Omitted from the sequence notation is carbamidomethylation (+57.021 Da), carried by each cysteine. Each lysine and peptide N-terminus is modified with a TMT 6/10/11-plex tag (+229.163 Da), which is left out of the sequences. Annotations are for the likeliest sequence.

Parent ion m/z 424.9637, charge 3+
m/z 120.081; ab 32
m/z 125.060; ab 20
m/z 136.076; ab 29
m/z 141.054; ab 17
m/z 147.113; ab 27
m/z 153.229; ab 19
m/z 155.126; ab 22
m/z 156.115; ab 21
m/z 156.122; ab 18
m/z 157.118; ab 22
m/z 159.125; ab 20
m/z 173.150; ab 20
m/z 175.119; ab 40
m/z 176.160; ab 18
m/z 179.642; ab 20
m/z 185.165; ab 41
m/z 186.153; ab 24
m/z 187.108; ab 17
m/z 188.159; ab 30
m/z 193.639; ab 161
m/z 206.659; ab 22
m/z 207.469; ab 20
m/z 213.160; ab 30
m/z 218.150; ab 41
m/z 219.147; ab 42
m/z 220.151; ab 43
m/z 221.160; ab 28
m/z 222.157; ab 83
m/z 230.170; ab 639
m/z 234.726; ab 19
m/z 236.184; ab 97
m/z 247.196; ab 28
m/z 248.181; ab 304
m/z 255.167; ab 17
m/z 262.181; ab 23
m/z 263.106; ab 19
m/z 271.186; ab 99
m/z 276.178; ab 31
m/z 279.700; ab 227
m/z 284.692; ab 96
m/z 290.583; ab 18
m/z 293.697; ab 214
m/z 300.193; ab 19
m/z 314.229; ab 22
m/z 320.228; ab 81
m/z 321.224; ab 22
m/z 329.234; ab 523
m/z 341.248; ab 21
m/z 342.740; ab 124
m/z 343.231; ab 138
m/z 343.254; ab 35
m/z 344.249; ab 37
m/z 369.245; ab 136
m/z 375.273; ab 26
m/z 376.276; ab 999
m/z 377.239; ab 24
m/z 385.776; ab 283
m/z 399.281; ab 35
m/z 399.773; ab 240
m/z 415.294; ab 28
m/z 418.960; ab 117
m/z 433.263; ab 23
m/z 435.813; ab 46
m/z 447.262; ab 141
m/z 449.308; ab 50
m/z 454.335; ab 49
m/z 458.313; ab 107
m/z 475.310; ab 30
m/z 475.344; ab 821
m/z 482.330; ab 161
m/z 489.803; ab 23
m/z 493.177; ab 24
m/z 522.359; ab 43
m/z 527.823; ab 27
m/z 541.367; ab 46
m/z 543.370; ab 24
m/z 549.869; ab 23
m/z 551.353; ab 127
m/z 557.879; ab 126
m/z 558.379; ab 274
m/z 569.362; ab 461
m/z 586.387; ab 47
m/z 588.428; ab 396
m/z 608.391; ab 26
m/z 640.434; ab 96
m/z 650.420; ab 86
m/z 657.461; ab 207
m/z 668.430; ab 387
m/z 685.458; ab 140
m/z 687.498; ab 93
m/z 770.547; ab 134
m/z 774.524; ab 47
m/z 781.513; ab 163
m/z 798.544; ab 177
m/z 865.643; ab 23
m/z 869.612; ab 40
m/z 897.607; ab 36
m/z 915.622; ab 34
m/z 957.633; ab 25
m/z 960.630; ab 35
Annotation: 376.276 -> y_1, 475.344 -> y_2, 588.428 -> y_3, 687.498 -> y_4, 344.249 -> y_4++, 774.524 -> y_5, 193.639 -> b_1++, 586.387 -> b_3, 293.697 -> b_3++, 685.458 -> b_4, 343.231 -> b_4++, 798.544 -> b_5, 399.773 -> b_5++, 897.607 -> b_6, 449.308 -> b_6++, 458.313 -> y_2-NH3, 482.330 -> b_2-NH3, 569.362 -> b_3-NH3, 284.692 -> b_3-H2O++, 668.430 -> b_4-NH3, 781.513 -> b_5-NH3, 657.461 -> a_4, 770.547 -> a_5, 869.612 -> a_6, 418.960 -> precursor-H2O+++, 185.165 -> int. VL-CO, 187.108 -> int. SV, 213.160 -> int. VL, 300.193 -> int. LSV, 230.170 -> whole tag
Rank 1: RLSVLVK - 95%
Mass error: -0.2 ppm
Explained intensity: 59%
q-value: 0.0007
Measured neutral mass: 1271.869 Da

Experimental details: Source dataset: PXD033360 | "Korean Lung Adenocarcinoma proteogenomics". Sample source (organism): Homo sapiens. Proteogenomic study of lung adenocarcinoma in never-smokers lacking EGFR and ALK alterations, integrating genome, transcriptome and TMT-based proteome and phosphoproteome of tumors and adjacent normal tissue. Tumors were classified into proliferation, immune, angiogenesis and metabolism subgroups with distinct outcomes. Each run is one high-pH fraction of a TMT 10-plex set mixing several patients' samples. Experimental condition: material: lung tissue; clinical group: never-smoker lung adenocarcinoma without EGFR or ALK alteration; extract: tryptic peptides, high-pH reversed-phase fraction, global proteome; fraction: 3. Enzyme used for proteolysis: trypsin. MS2 spectra: HCD, acquired on Q Exactive.